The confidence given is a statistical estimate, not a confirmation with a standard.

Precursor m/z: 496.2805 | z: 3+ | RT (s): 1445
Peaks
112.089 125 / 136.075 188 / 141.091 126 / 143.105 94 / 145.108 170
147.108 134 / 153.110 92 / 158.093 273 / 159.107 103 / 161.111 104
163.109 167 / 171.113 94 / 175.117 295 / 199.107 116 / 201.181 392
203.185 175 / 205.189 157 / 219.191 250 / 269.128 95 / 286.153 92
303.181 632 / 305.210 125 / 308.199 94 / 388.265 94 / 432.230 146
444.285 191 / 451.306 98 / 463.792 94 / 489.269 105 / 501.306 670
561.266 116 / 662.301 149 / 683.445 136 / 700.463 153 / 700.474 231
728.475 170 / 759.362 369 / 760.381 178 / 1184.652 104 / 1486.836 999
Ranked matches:
1. (+304.21)-RGPLPTEEQR [0.99]
PTMs: an iTRAQ 8-plex tag on the N-terminus
Precursor mass error: -0.7 ppm
Share of listed intensity explained: 50%
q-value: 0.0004
Organism: Homo sapiens
Fragment assignments:
y1-NH3 158.093
y1 175.117
y2-NH3 286.153
y2 303.181
b3²⁺ 308.199
b6²⁺ 463.792
b2-NH3 501.306
y4 561.266
y5 662.301
b4 728.475
y6 759.362
b8 1184.652
precursor 1486.836

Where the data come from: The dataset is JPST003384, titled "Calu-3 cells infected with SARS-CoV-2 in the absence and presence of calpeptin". Source organism: Homo sapiens. Conditions of this sample: strain: Calu-3; material: cells. Enzyme: trypsin. Acquisition instrument: TripleTOF 5600.